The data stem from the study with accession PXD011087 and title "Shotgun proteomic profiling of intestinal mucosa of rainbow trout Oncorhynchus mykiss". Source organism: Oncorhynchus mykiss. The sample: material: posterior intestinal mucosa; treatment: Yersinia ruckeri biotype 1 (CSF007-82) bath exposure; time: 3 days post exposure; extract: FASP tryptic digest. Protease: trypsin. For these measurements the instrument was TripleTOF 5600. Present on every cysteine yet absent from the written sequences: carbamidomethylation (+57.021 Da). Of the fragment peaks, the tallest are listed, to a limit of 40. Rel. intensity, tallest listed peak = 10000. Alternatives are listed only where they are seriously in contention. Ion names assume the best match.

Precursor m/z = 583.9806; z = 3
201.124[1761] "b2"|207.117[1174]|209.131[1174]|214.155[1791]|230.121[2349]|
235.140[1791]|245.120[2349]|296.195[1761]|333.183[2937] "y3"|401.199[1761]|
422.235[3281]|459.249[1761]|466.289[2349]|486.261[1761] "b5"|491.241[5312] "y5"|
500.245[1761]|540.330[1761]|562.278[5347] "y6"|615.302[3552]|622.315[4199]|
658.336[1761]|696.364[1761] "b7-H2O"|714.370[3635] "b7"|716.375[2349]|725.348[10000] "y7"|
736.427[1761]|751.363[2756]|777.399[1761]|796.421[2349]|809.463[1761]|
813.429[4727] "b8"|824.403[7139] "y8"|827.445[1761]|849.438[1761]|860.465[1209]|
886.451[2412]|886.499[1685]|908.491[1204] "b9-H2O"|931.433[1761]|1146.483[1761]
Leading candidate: VTEGVLDVIVYASAADK, probability 99%
Modified residues: none
Formula: C78H128N18O27
Calculated mass: 1748.9196 Da
Mass error: +0.2 ppm
Share of listed intensity explained: 43%
Measured neutral mass: 1748.920 Da
Residues the ladder does not order: V1-T2, E3-V5, L6-D7, S13-A14, A15-K17